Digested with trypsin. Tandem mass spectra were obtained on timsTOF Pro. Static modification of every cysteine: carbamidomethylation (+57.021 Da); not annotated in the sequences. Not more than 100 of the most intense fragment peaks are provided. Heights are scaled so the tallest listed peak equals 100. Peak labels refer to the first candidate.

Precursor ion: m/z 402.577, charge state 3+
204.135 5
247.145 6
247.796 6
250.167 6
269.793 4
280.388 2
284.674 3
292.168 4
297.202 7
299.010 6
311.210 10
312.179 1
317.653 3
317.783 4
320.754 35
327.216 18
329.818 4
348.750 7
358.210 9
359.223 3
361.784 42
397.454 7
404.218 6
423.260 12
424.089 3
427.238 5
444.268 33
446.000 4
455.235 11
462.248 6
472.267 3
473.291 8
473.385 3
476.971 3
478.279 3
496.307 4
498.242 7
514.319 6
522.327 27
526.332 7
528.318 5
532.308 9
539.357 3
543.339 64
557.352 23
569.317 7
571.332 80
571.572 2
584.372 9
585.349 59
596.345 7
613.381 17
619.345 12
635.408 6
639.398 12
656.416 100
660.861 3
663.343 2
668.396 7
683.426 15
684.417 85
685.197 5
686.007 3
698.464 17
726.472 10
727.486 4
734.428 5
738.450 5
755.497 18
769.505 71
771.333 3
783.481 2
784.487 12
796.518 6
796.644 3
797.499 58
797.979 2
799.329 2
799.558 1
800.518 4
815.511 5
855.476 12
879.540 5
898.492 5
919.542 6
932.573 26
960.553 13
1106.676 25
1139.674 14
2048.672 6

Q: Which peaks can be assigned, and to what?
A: 423.260 is y3 | 522.327 is y4 | 635.408 is y5 | 879.540 is y7 | 1106.676 is y9 | 327.216 is b3 | 571.332 is b5 | 684.417 is b6 | 783.481 is b7 | 543.339 is a5 | 358.210 is int. PFL | 472.267 is int. ARPF

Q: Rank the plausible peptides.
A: VARPFLVLYK
P(correct): 90%
Alternative assignments: none close